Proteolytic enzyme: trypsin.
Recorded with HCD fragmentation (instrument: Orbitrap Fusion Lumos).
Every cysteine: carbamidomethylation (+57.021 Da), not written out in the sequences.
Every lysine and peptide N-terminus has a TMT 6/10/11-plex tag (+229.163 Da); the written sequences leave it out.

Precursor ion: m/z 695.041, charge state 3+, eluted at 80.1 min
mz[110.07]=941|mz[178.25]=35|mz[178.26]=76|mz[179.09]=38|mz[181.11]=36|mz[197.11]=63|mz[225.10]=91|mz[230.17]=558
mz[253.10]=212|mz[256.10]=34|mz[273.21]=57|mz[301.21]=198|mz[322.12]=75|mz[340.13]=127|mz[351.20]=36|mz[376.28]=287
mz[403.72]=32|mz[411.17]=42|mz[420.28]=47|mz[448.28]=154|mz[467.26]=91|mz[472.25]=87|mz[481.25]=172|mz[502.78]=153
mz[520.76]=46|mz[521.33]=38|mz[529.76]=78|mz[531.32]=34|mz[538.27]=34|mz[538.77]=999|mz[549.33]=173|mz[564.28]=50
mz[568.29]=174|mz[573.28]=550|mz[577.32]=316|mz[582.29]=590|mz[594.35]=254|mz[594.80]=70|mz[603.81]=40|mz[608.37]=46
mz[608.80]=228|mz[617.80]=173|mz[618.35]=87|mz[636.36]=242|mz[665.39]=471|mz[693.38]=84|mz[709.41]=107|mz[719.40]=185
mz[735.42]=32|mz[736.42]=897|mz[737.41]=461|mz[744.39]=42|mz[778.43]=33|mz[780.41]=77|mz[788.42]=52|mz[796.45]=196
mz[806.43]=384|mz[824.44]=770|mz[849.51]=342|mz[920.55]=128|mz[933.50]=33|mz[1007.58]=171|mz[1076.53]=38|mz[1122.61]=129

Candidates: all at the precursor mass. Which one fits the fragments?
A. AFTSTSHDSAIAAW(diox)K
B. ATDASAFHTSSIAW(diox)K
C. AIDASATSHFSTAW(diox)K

A, peptide AFTSTSHDSAIAAW(diox)K.

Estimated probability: 90%
Fragment ions: imm. H (110.07), internal SH-28 (197.11), internal SH (225.10), tag ion (230.17), internal HD (253.10), a1 (273.21), b1 (301.21), internal SHD-18 (322.12), internal SHD (340.13), y1 (376.28), internal HDSA (411.17), a2 (420.28), b2 (448.28), b7-18^2 (472.25), b7^2 (481.25), a3 (521.33), b8-18^2 (529.76), b3-18 (531.32), b8^2 (538.77), b3 (549.33), b9-18^2 (573.28), y2-17 (577.32), b9^2 (582.29), y2 (594.35), a4 (608.37), b10-18^2 (608.80), b10^2 (617.80), b4-18 (618.35), b4 (636.36), y3 (665.39), a5 (709.41), b5-18 (719.40), y4 (736.42), b5 (737.41), a6 (796.45), b6-18 (806.43), b6 (824.44), y5 (849.51), y6 (920.55), y7 (1007.58), b8 (1076.53), y8 (1122.61)